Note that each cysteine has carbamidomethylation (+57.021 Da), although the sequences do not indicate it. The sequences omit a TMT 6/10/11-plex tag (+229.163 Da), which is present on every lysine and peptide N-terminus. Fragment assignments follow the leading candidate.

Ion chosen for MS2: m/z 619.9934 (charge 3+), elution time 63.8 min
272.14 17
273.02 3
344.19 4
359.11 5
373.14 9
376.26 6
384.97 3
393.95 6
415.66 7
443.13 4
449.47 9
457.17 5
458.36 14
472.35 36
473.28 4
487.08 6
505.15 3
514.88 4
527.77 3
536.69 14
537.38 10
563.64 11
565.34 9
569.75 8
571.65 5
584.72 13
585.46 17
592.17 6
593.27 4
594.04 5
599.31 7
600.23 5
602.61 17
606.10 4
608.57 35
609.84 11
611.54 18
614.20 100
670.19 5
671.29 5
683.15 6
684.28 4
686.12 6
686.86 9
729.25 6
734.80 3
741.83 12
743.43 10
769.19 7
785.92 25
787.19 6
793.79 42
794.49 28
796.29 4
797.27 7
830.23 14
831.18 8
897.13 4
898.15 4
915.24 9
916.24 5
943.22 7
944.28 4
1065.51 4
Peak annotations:
272.14,y2
373.14,y3
458.36,y8 2+
472.35,b6 2+
487.08,y4
514.88,y9 2+
536.69,b7 2+
565.34,b8 2+
614.20,parent-H2O 3+
683.15,b4
729.25,y6
741.83,y13-H2O 2+
743.43,b11 2+
793.79,b12 2+
830.23,b5
831.18,b5 isotope
915.24,y8
916.24,y8 isotope
Potential peptides: {"QPLDFIEGNQNTPR": "almost certain"}
Molecular formula: C78[13C]4H129N22[15N]O26
Matched intensity: 46%
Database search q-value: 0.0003
Organism: Mus musculus

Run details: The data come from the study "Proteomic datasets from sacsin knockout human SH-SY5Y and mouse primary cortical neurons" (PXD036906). organism=Mus musculus. The digesting enzyme was trypsin. How were the ions fragmented? By CID. Expect fragment mass errors of up to 0.5 m/z.